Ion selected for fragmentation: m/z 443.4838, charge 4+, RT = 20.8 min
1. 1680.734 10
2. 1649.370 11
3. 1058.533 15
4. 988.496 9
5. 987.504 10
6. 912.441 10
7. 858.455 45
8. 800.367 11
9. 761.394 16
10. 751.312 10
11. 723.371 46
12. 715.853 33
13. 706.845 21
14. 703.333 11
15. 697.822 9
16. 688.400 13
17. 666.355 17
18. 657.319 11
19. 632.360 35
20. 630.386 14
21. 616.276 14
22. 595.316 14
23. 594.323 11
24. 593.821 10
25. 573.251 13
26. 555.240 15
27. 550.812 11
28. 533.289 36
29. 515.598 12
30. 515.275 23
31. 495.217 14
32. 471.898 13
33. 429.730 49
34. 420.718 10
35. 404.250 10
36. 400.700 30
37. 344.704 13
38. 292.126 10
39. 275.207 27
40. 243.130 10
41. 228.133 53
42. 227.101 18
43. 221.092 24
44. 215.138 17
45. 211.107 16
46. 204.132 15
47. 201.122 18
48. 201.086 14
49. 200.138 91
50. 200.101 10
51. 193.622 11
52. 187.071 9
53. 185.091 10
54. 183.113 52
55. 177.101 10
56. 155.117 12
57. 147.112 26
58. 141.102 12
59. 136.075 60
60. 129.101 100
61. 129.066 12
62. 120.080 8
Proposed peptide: LNIEDKAEPEVEEKK [firm, 99%]
Modified residues: none | Formula: C76H127N19O29 | Intensity explained: 50% | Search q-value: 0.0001 | Neutral mass: 1769.906 Da | Stretches of unproven order: L1-N2, E4-D5
Assigned peaks: 129.101 [y1-H2O], 200.138 [a2], 228.133 [b2], 429.730 [y7(2+)], 858.455 [y7], 533.289 [y4], 632.360 [y5], 715.853 [y12(2+)], 275.207 [y2], 147.112 [y1], 706.845 [y12-H2O(2+)], 227.101 [internal-EP], 211.107 [b2-NH3], 761.394 [y6], 1058.533 [y9], 201.086 [internal-AE], 193.622 [y3-H2O(2+)], 594.323 [y10(2+)+i], 987.504 [y8], 593.821 [y10(2+)], 404.250 [y3]

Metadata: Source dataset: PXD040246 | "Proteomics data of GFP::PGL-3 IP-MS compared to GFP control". The sample comes from Caenorhabditis elegans. Sample details: material: embryos; treatment: heat stress (26 °C); extract: GFP-Trap immunoprecipitation. The protease here was trypsin. Fragmentation by HCD; spectra measured on Orbitrap Exploris 480.